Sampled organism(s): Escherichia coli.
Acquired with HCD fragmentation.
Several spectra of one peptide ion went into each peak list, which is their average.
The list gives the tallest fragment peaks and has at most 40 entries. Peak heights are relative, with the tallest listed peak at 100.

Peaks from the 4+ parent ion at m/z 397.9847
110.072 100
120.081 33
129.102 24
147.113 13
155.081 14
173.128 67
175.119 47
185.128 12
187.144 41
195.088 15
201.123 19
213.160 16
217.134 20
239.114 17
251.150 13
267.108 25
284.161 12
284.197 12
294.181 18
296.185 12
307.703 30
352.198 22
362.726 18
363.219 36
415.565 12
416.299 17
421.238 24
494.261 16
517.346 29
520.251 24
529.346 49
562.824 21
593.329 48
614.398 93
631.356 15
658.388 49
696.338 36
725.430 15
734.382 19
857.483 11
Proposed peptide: ITLHGPLDQPTLKR (almost certain)
Mods: none
Theoretical neutral mass: 1587.9097 Da
Share of listed intensity explained: 50%
Bond coverage: 7 of 13
Protein match: Erythronate-4-phosphate dehydrogenase (pdxB, P05459)
Residues: 298-311
Organism: Escherichia coli
Order taken from the database: I1-L3, G5-L7, D8-Q9, L12-K13
Annotation:
- 110.072: H immonium
- 155.081: internal-GP
- 175.119: y1
- 187.144: a2
- 195.088: internal-HG
- 251.150: internal-LH
- 307.703: y5(2+)
- 352.198: internal-TLH
- 362.726: y6-18(2+)
- 363.219: y6-17(2+)
- 416.299: y3
- 421.238: y11(3+)
- 517.346: y4
- 562.824: y10(2+)
- 614.398: y5
- 631.356: y11(2+)
- 725.430: y6-17
- 857.483: y7